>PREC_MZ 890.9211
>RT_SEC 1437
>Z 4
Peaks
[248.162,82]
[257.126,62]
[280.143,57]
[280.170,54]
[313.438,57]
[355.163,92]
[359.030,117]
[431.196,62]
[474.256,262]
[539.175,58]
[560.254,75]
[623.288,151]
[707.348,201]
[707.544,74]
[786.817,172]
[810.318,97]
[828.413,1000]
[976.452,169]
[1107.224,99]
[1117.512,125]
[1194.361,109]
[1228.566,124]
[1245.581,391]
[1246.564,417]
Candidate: LHEHDTQQQQPPQQQQPEVAEQQPEQPETK 0.60; none of these 0.40
Observed mass: 3559.655 Da
Fragment annotation: 248.162 (y2) | 257.126 (internal-QQ) | 355.163 (internal-QPE) | 431.196 (b7^2+) | 474.256 (y4) | 623.288 (b10^2+) | 707.348 (internal-PPQQQQ) | 828.413 (y7) | 976.452 (b16^2+) | 1117.512 (b9) | 1245.581 (b10)

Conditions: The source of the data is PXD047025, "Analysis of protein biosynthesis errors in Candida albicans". The sample was obtained from Candida albicans. The study develops mass spectrometry and bioinformatics pipelines to detect low-level amino acid misincorporation across the Candida albicans proteome. It compares a wild-type strain with an engineered strain that misincorporates leucine at high levels at CUG codons. Each lysate was split into 8 gel fractions, and the fractions were reinjected using exclusion lists. Experimental condition: strain: T0; genotype: wild type; material: cells; medium: YPD; time: exponential phase (OD 1.0-1.5). The proteins were cleaved with trypsin. Note that the instrument was Q Exactive.